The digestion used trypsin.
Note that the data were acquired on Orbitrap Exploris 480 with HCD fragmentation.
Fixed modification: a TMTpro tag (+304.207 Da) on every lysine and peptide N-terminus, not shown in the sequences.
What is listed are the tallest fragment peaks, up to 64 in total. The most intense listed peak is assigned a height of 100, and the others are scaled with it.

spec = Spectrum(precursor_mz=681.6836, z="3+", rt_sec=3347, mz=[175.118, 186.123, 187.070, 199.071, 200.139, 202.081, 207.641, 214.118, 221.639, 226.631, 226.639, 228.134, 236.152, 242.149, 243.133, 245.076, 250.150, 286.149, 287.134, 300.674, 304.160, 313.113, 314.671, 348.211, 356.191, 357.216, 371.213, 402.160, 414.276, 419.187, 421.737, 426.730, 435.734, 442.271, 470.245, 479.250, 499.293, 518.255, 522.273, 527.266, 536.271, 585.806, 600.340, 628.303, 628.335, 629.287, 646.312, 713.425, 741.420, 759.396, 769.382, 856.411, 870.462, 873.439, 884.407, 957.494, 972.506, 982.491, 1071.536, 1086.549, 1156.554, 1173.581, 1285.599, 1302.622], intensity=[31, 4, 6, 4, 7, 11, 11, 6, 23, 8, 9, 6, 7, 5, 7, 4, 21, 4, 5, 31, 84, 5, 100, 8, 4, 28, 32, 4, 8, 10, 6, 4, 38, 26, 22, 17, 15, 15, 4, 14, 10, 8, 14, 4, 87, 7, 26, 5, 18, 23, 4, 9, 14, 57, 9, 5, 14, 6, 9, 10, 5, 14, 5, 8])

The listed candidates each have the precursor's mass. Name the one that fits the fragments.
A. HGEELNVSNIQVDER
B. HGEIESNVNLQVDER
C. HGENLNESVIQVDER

Option B: HGEIESNVNLQVDER. Ion matches (b and y): 17 for A, 26 for B and 13 for C.

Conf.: very strong
Fragment assignments:
ion	m/z
b3++	314.671
b3+	628.335
y2+	304.160
y7+	873.439
b5++	435.734
b4++	371.213
y1+	175.118
y5+	646.312
b1+	442.271
b1++	221.639
y6+	759.396
b6-H2O++	470.245
b2++	250.150
b4+	741.420
b6++	479.250
y4+	518.255
b2+	499.293
y10+	1173.581
a3+	600.340
b7-H2O++	527.266
y8+	972.506
b5+	870.462
internal SN	202.081
y9+	1086.549
b7++	536.271
y3+	419.187
y7-NH3+	856.411
b7+	1071.536
y11+	1302.622
a1+	414.276
b8++	585.806
y5-NH3+	629.287
internal NL-CO	200.139
internal EI	243.133
internal GE	187.070
internal NV	214.118
internal NL	228.134
a4+	713.425
y2-NH3+	287.134
internal LQ	242.149
b6+	957.494
y11-NH3+	1285.599
y10-NH3+	1156.554
b5-H2O++	426.730
y3-NH3+	402.160
internal NV-CO	186.123
internal NLQ	356.191
y5-H2O+	628.303
internal DE	245.076
y2-H2O+	286.149